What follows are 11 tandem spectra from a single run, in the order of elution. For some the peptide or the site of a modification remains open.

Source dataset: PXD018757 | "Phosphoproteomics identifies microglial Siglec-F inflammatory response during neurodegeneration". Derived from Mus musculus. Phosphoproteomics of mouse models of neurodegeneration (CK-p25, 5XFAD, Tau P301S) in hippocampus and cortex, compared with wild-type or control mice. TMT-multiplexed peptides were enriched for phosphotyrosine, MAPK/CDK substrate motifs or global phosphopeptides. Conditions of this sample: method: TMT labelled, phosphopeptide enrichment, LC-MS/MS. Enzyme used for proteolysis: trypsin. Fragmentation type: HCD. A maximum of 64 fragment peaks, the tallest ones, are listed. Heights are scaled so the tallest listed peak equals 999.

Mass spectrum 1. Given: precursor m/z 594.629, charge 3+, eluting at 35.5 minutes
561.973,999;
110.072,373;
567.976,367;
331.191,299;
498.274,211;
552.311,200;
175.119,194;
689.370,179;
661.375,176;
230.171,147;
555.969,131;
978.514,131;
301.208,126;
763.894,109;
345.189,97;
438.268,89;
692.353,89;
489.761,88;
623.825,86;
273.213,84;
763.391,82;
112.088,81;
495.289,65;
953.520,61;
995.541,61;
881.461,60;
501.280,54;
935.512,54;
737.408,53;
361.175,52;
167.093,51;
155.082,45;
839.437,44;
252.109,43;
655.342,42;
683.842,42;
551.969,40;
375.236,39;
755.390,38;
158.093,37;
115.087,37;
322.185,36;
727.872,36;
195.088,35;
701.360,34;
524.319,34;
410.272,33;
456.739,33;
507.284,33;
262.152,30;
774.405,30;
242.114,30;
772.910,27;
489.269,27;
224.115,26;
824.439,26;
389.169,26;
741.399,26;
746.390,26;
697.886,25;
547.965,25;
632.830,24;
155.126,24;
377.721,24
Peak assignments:
- y1 +R, 175.119
- y2 +S, 262.152
- y3 +L, 375.236
- b1 +(tmt)-A, 301.208
- b2 +H, 438.268
- b3 +G, 495.289
- b4 +G, 552.311
- b5 +H, 689.370
- b5++, 345.189
- y1-NH3, 158.093
- y5-H3PO4, 501.280
- y7-H3PO4++, 377.721
- y10-H3PO4, 995.541
- y10-H3PO4++, 498.274
- y13-H3PO4++, 623.825
- y14-H3PO4++, 692.353
- b8-H2O++, 456.739
- b12-H3PO4++, 655.342
- a1, 273.213
- a2, 410.272
- a4, 524.319
- a5, 661.375
- precursor-H3PO4+++, 561.973
- internal PG, 155.082
- internal HG-CO, 167.093
- internal HG, 195.088
- internal PGS, 242.114
- internal HGG, 252.109
- internal HGGH, 389.169
- imm H, 110.072
- imm R-NH3, 112.088
- intact tag, 230.171
Peptide call: (tmt)-AHGGHPGSPRGS(ph)LSR (65%); (tmt)-AHGGHPGS(ph)PRGSLSR (30%)
Source protein: Proline-rich transmembrane protein 2 (Prrt2, E9PUL5)
Position in protein: 237-251
Species: Mus musculus

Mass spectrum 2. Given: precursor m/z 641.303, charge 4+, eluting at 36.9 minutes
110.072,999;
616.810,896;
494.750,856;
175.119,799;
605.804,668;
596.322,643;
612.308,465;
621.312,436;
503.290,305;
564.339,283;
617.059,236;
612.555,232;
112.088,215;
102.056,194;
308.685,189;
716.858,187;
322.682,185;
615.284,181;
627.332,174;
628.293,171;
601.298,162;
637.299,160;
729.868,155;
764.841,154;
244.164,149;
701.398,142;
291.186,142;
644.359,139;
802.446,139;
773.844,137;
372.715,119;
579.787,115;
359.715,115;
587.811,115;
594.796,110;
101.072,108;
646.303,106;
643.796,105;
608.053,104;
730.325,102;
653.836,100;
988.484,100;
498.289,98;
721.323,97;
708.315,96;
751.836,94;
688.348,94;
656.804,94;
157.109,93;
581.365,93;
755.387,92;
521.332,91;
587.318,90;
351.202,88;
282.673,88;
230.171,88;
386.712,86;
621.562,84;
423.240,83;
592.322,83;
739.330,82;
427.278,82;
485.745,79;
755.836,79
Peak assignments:
- y1 +R, 175.119
- y4 +HIR, 581.365
- y4++, 291.186
- y5++ +H, 359.715
- y8++ +SVT, 503.290
- y10++ +GE, 596.322
- y11++ +D, 653.836
- b3 +(tmt)-REE, 644.359
- b3++, 322.682
- b4++ +Q, 386.712
- b6 +TD, 988.484
- b6++, 494.750
- y1-H2O, 157.109
- y3-NH3, 427.278
- y4-NH3, 564.339
- y4-NH3++, 282.673
- y5-NH3, 701.398
- y5-NH3++, 351.202
- y6-NH3, 802.446
- y10-H2O++, 587.318
- y10-NH3++, 587.811
- y12-H3PO4++, 688.348
- b2-NH3, 498.289
- b3-NH3, 627.332
- b4-NH3, 755.387
- b6-H2O++, 485.745
- b8-H3PO4++, 579.787
- b9-H3PO4++, 637.299
- b11-H3PO4++, 730.325
- b12-H3PO4++, 773.844
- precursor-H3PO4++++, 616.810
- imm Q, 101.072
- imm E, 102.056
- imm H, 110.072
- imm R-NH3, 112.088
- intact tag, 230.171
- precursor-H3PO4++++ isotope, 617.059
Peptide call: (tmt)-REEQTDTS(ph)DGESVTHHIRR (85%); (tmt)-REEQTDT(ph)SDGESVTHHIRR (10%)
Source protein: Guanine nucleotide-binding protein-like 1 (Gnl1, P36916)
Position in protein: 44-62
Species: Mus musculus

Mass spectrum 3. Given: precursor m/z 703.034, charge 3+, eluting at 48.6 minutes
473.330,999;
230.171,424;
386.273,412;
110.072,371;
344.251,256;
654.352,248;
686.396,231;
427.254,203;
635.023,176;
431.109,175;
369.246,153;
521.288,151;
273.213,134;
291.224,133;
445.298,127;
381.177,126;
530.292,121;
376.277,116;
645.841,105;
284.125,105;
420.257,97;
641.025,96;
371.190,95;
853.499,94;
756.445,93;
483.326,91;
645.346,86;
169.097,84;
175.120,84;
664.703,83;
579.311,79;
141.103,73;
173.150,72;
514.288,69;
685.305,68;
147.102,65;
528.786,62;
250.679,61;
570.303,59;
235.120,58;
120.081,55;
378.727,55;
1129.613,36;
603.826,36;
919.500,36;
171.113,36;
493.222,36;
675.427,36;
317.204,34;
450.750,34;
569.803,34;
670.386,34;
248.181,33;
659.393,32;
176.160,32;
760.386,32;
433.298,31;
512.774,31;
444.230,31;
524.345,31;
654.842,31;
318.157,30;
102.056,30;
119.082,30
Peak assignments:
- y1 +K(tmt), 376.277
- y2 +P, 473.330
- y4 +AD, 659.393
- y5 +P, 756.445
- y5++, 378.727
- y6 +P, 853.499
- y6++, 427.254
- b1 +(tmt)-R, 386.273
- b4-H2O, 670.386
- internal PAD, 284.125
- internal PPAD, 381.177
- imm H, 110.072
- imm F, 120.081
- intact tag, 230.171
Peptide call: (tmt)-RSQSFTHT(ph)PPADPK(tmt) (70%); (tmt)-RSQSFT(ph)HTPPADPK(tmt) (10%); (tmt)-RSQS(ph)FTHTPPADPK(tmt) (5%)
Source protein: Centrosomal protein of 170 kDa protein B (Cep170b, Q80U49)
Position in protein: 418-431
Species: Mus musculus

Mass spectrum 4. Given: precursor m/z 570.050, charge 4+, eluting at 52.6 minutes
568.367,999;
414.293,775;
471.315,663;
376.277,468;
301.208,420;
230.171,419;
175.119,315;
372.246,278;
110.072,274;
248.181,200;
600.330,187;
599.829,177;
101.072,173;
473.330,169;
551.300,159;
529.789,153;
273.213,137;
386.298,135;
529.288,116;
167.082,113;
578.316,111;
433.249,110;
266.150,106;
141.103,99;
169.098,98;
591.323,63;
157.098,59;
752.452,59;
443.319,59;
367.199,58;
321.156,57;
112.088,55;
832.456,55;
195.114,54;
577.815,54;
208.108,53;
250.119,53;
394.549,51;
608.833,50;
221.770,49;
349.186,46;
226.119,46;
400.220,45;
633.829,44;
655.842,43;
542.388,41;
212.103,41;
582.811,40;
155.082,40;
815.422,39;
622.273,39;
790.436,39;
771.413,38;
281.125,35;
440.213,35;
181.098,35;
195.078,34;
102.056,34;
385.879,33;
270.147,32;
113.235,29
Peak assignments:
- y1 +R, 175.119
- b1 +(tmt)-A, 301.208
- b2 +L, 414.293
- b4 +PG, 568.367
- b6 +PS, 752.452
- y7-H3PO4, 832.456
- y10-H3PO4++, 551.300
- y11-H3PO4++, 599.829
- a1, 273.213
- a2, 386.298
- internal PA-CO, 141.103
- internal PG, 155.082
- internal PA, 169.098
- internal PP, 195.114
- internal QP, 226.119
- internal PPA, 266.150
- internal PAT, 270.147
- internal PPAT, 367.199
- internal PGPST, 440.213
- imm Q, 101.072
- imm H, 110.072
- imm R-NH3, 112.088
- intact tag, 230.171
- y11-H3PO4++ isotope, 600.330
Peptide call: (tmt)-ALPGPSTQPPATPTS(ph)PHRR (70%); (tmt)-ALPGPSTQPPAT(ph)PTSPHRR (10%); (tmt)-ALPGPSTQPPATPT(ph)SPHRR (10%)
Source protein: Striated muscle-specific serine/threonine-protein kinase (Speg, Q62407)
Position in protein: 323-341
Species: Mus musculus

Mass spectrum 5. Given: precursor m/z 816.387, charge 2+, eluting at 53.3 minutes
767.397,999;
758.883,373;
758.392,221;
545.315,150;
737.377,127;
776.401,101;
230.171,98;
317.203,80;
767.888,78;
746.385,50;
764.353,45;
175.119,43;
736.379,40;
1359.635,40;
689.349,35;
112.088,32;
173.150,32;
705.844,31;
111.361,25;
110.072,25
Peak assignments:
- y1 +R, 175.119
- y8, 764.353
- b1 +(tmt)-S, 317.203
- b3 +LD, 545.315
- precursor-H3PO4++, 767.397
- imm R-NH3, 112.088
- intact tag, 230.171
Peptide call: (tmt)-SLDS(ph)RGETTGSGR (80%)

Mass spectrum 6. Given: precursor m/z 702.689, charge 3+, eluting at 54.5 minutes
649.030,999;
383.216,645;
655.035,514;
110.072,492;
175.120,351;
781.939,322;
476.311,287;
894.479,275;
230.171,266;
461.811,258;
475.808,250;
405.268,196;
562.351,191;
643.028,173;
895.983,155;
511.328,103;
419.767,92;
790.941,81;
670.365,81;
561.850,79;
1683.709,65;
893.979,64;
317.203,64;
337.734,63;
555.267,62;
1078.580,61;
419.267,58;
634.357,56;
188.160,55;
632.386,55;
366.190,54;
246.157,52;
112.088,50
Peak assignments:
- y1 +R, 175.120
- y2 +A, 246.157
- y3 +H, 383.216
- b1 +(tmt)-S, 317.203
- b2++ +K(tmt), 337.734
- b3++ +Y, 419.267
- b4++ +L, 475.808
- b5++ +A, 511.328
- b6++ +T, 561.850
- y3-NH3, 366.190
- imm H, 110.072
- imm R-NH3, 112.088
- intact tag, 230.171
- b4++ isotope, 476.311
Peptide call: (tmt)-SK(tmt)YLATAS(ph)TM(ox)DHAR (55%); (tmt)-SK(tmt)YLATAST(ph)M(ox)DHAR (40%)
Source protein: Myelin basic protein (Mbp, P04370)
Position in protein: 144-157
Species: Mus musculus

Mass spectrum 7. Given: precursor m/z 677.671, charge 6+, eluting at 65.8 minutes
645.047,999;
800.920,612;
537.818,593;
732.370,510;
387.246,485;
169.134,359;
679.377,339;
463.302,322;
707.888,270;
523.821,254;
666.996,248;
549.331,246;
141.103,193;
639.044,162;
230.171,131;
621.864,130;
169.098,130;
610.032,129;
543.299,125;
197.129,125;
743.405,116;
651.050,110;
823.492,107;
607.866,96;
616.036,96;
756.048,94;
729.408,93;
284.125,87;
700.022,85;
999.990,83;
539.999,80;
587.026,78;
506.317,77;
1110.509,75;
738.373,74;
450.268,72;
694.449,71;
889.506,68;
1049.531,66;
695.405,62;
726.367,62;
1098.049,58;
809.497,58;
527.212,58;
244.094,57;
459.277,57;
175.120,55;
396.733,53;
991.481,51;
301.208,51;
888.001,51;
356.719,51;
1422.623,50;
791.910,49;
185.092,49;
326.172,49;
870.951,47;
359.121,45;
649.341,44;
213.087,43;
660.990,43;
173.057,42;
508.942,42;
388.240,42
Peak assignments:
- y1 +R, 175.120
- y5++, 387.246
- b1 +(tmt)-A, 301.208
- b2 +S, 388.240
- b3 +A, 459.277
- b5++ +PR, 356.719
- b9++, 537.818
- b11++ +PA, 621.864
- b12++ +D, 679.377
- b13++ +G, 707.888
- b14++ +A, 743.405
- b15++ +D, 800.920
- y7-H3PO4++, 450.268
- y9-H3PO4++, 543.299
- y11-H3PO4++, 649.341
- y15-H3PO4++, 870.951
- y17-H3PO4++, 999.990
- y18-H3PO4++, 1049.531
- y19-H3PO4++, 1098.049
- b5-NH3, 695.405
- b6-NH3++, 396.733
- b7-NH3, 889.506
- b15-H2O++, 791.910
- internal ADG, 244.094
- internal PAD, 284.125
- internal PVE, 326.172
- internal DGAD, 359.121
- internal PADGAD, 527.212
- intact tag, 230.171
Peptide call: (tmt)-ASAPRPPPAPADGADPAPVEESEARPDGEGS(ph)PSK(tmt)GR (85%); (tmt)-ASAPRPPPAPADGADPAPVEESEARPDGEGSPS(ph)K(tmt)GR (10%)
Source protein: Breakpoint cluster region protein (Bcr, Q6PAJ1)
Position in protein: 92-127
Species: Mus musculus

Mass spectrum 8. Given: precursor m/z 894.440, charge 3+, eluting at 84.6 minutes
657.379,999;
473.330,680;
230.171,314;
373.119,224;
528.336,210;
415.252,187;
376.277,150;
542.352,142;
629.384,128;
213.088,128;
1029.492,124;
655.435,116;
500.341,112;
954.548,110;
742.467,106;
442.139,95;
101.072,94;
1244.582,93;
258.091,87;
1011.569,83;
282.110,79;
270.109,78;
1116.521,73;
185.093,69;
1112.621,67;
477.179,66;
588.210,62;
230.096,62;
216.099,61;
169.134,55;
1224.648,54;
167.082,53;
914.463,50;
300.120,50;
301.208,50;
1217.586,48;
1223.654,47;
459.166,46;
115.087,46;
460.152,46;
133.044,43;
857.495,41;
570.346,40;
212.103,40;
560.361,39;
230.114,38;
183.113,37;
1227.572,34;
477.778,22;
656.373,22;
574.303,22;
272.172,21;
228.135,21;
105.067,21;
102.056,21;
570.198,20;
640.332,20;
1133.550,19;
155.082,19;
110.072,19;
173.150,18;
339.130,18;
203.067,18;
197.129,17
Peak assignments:
- y1 +K(tmt), 376.277
- y2 +P, 473.330
- y3 +S(ph), 640.332
- b1 +(tmt)-A, 301.208
- b2 +N, 415.252
- b3 +I, 528.336
- b4 +E, 657.379
- b6 +PC(cam), 914.463
- b7 +D, 1029.492
- b8 +S, 1116.521
- b9 +Q, 1244.582
- y3-H3PO4, 542.352
- y4-H3PO4, 655.435
- y5-H3PO4, 742.467
- y6-H3PO4, 857.495
- y7-H3PO4, 954.548
- y7-H3PO4++, 477.778
- y8-H3PO4, 1011.569
- y9-H3PO4, 1112.621
- a3, 500.341
- a4, 629.384
- internal GP, 155.082
- internal PD-CO, 185.093
- internal DS, 203.067
- internal QT-H2O, 212.103
- internal PD, 213.088
- internal SQ, 216.099
- internal NI, 228.135
- internal PC(cam)-CO, 230.096
- internal QT, 230.114
- internal PC(cam), 258.091
- internal GPD, 270.109
- internal PDS-H2O, 282.110
- internal PDS, 300.120
- internal PC(cam)D, 373.119
- internal PC(cam)DS, 460.152
- internal PC(cam)DSQ, 588.210
- imm Q, 101.072
- imm E, 102.056
- imm C(cam), 133.044
- intact tag, 230.171
Peptide call: (tmt)-ANIEPC(cam)DSQVQTGPDSLS(ph)PK(tmt) (98%)
Source protein: RIKEN cDNA 2900026A02 gene (2900026A02Rik, A0A1B0GR85)
Position in protein: 863-882
Species: Mus musculus

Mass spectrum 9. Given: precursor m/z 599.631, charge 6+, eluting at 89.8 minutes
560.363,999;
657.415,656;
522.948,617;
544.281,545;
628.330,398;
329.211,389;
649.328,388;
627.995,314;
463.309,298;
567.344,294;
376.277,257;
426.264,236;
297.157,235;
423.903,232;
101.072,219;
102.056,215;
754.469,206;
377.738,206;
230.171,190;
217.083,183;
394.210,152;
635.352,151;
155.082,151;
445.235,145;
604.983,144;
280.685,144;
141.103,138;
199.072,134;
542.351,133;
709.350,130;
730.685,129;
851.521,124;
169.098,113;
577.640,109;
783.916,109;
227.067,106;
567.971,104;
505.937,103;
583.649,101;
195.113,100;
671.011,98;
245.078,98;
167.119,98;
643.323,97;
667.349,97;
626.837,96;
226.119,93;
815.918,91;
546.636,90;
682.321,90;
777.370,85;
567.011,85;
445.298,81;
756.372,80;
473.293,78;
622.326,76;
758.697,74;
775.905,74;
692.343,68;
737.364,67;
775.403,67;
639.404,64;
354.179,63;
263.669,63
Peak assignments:
- y1 +K(tmt), 376.277
- y2 +S, 463.309
- y3 +P, 560.363
- y3++, 280.685
- y4 +P, 657.415
- y4++, 329.211
- y5 +P, 754.469
- y5++, 377.738
- y6 +P, 851.521
- y6++, 426.264
- y13++, 775.403
- b9++, 667.349
- b9+++, 445.235
- y2-H2O, 445.298
- y3-H2O, 542.351
- y4-H2O, 639.404
- b12-H3PO4++, 815.918
- internal GPA, 226.119
- internal PAQ, 297.157
- internal GPAQ, 354.179
- internal PAQP, 394.210
- imm Q, 101.072
- imm E, 102.056
- intact tag, 230.171
- y13++ isotope, 775.905
Peptide call: (tmt)-M(ox)GRFPVREDLS(ph)DVTDEDTGPAQPPPPSK(tmt) (80%); (tmt)-M(ox)GRFPVREDLSDVT(ph)DEDTGPAQPPPPSK(tmt) (5%); (tmt)-M(ox)GRFPVREDLSDVTDEDT(ph)GPAQPPPPSK(tmt) (5%)
Source protein: Rab-like protein 6 (Rabl6, Q5U3K5)
Position in protein: 584-611
Species: Mus musculus

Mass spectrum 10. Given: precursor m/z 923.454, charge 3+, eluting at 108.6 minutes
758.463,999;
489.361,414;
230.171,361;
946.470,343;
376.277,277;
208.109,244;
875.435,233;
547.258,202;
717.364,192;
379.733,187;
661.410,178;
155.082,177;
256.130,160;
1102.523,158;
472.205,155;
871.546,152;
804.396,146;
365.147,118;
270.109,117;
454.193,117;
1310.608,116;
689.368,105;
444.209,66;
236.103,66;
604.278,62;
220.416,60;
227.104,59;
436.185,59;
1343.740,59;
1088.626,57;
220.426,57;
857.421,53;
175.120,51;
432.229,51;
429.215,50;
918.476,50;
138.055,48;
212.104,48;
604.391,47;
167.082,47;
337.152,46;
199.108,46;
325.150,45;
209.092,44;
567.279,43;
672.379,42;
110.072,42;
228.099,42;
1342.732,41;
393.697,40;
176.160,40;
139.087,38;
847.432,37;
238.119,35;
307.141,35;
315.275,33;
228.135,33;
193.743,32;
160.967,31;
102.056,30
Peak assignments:
- y1 +K(tmt), 376.277
- y2 +L, 489.361
- y3 +D, 604.391
- y4 +G, 661.410
- y5 +P, 758.463
- y5++, 379.733
- y6 +L, 871.546
- b2 +(tmt)-SD, 432.229
- b3 +D, 547.258
- b4 +G, 604.278
- b5 +L, 717.364
- b6 +S, 804.396
- b7 +A, 875.435
- b8 +A, 946.470
- b7-H2O, 857.421
- b10-H3PO4, 1102.523
- a5, 689.368
- a8, 918.476
- internal PG, 155.082
- internal PE-CO, 199.108
- internal PE-H2O, 209.092
- internal PE, 227.104
- internal PGT-H2O, 238.119
- internal PGT, 256.130
- internal PGD, 270.109
- internal PGTSE, 472.205
- imm E, 102.056
- intact tag, 230.171
Peptide call: (tmt)-SDDGLSAASS(ph)PEPGTSELPGDLK(tmt) (75%); (tmt)-SDDGLSAAS(ph)SPEPGTSELPGDLK(tmt) (20%)
Source protein: B-cell lymphoma/leukemia 11B (Bcl11b, Q99PV8)
Position in protein: 487-509
Species: Mus musculus

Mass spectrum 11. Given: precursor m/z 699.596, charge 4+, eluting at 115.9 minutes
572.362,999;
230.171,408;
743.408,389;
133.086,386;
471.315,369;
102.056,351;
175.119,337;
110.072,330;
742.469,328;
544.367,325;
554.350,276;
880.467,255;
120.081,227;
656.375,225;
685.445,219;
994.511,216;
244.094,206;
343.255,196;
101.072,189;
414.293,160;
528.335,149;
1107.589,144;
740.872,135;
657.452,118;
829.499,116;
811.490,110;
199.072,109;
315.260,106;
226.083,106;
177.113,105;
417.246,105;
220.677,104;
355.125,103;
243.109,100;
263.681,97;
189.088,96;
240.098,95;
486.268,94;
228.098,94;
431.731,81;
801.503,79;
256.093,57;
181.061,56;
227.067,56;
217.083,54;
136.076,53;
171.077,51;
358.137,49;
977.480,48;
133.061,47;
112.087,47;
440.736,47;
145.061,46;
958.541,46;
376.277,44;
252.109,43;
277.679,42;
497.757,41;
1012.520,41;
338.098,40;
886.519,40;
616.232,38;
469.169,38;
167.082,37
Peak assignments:
- y1 +R, 175.119
- y3 +LE, 417.246
- b1 +(tmt)-L, 343.255
- b2 +A, 414.293
- b3 +G, 471.315
- b4 +T, 572.362
- b5 +L, 685.445
- b6 +G, 742.469
- b7 +S, 829.499
- b8 +E, 958.541
- y4-H3PO4, 486.268
- y6-H3PO4, 656.375
- y7-H3PO4, 743.408
- y8-H3PO4, 880.467
- y8-H3PO4++, 440.736
- y9-H3PO4, 994.511
- y9-H3PO4++, 497.757
- y10-H3PO4, 1107.589
- b4-H2O, 554.350
- b7-H2O, 811.490
- a1, 315.260
- a4, 544.367
- a5, 657.452
- a7, 801.503
- internal GS, 145.061
- internal SE-CO, 189.088
- internal SE-H2O, 199.072
- internal SE, 217.083
- internal QN, 243.109
- internal QD, 244.094
- internal NH, 252.109
- internal DQN, 358.137
- imm Q, 101.072
- imm E, 102.056
- imm H, 110.072
- imm R-NH3, 112.087
- imm F, 120.081
- intact tag, 230.171
Peptide call: (tmt)-LAGTLGSEQDQNFLNHSGIS(ph)LER (98%)
Source protein: RIMS-binding protein 2 (Rimbp2, Q80U40)
Position in protein: 253-275
Species: Mus musculus